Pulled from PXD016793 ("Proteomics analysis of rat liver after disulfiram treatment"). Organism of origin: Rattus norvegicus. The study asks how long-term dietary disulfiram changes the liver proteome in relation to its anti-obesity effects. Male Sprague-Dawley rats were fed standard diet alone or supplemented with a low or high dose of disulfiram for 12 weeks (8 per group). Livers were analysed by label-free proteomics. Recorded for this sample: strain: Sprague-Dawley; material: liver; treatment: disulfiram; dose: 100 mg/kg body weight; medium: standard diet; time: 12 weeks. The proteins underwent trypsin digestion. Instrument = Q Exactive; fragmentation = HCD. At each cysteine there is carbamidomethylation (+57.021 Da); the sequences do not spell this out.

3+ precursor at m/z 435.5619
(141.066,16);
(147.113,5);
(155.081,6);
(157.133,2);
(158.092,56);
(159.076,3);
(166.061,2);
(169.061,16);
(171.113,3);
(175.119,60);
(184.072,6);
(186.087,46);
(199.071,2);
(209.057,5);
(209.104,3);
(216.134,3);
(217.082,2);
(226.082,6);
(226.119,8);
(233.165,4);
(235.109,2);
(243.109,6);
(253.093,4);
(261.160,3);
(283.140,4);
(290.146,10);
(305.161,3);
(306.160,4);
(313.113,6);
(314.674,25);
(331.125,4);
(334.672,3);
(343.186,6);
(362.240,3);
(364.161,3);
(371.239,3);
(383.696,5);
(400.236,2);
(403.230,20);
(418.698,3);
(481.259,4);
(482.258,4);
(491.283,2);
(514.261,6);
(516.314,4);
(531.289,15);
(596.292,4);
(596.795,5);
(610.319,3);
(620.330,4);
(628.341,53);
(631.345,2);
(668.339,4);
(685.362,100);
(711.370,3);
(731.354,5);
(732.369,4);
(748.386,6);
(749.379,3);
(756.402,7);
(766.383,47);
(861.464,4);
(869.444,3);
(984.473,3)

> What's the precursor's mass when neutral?
1303.664 Da, where the mass equals 3 times (m/z − 1.00728).

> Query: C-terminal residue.
Lysine (K).

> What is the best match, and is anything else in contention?
IGGSEIQEESKK (confidence 99%)

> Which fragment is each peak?
ion	m/z
y1	147.113
b2	171.113
internal-GGSE	331.125
y3	362.240
y4	491.283
y11²⁺	596.292
y11²⁺ 13C	596.795
y5	620.330
b7	685.362
y6-NH3	731.354
y6	748.386
y7	861.464
Probably mixed in: NAGPQIDR [z=2] - y1 175.119, b2 186.087, b3 243.109, y2 290.146, y3 403.230, y4 531.289, y5 628.341, y7 756.402